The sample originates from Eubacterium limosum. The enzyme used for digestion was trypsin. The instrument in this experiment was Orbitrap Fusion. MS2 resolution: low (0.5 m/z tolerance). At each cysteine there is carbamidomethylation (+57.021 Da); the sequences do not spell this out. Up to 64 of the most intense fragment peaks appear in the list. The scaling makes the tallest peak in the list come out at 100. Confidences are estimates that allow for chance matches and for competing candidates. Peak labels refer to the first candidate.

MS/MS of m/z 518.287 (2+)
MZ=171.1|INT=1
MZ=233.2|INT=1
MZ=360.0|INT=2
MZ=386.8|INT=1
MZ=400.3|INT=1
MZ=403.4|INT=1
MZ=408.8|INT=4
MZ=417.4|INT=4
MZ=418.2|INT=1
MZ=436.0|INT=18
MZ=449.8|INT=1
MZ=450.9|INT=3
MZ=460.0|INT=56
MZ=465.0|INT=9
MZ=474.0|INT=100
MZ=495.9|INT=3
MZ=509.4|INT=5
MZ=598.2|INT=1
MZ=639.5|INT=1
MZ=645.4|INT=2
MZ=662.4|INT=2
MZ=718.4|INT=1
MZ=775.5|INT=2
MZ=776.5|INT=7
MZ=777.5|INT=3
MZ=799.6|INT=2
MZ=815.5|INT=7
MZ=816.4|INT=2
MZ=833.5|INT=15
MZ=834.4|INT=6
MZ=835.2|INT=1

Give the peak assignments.
775.5 [y7] | 417.4 [b3 +FLR] | 645.4 [b5 +DL] | 776.5 [b6 +M] | 833.5 [b7 +G] | 474.0 [b8(2+) +I] | 436.0 [y8-H2O(2+)] | 815.5 [b7-H2O] | 465.0 [b8-H2O(2+)] | 509.4 [precursor-H2O(2+)] | 418.2 [b3+i] | 777.5 [b6+i] | 834.4 [b7+i]

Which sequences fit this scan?
FLRDLMGIA
Confidence in the match: 0.99

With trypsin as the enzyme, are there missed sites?
Number missed: 1, directly after R3.

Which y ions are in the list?
y7.

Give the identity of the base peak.
Assignment for m/z 474.0: b8(2+), i.e. the first 8 residues (FLRDLMGI), charge 2+.